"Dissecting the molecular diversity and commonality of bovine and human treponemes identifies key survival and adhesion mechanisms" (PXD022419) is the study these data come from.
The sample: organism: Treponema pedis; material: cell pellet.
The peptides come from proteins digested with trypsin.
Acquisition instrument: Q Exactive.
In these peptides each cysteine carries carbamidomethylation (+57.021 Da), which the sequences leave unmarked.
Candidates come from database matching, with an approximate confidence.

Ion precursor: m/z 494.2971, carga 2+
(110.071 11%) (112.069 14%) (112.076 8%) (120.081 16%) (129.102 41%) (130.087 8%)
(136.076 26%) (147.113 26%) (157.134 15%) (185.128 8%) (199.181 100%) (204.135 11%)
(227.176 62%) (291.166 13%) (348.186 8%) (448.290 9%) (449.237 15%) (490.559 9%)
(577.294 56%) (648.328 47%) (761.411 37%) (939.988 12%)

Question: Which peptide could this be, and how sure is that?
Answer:
1. LLIAGATGSGK - high, 99%

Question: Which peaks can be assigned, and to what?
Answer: {"y1": 147.11, "y2": 204.14, "y3": 291.17, "y4": 348.19, "y5": 449.24, "y7": 577.29, "y8": 648.33, "y9": 761.41, "b2": 227.18, "y1-H2O": 129.10, "y1-NH3": 130.09, "a2": 199.18, "int(IA-CO)": 157.13, "int(IA)": 185.13}

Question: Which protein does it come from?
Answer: FtsK/SpoIIIE family protein (TPHV1_30172, A0A0B7GXG1, Treponema phagedenis), residues 777 to 787 (shared; other genes: 3).

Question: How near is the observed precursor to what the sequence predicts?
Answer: The deviation from the calculated m/z of 494.2953 is +3.6 ppm.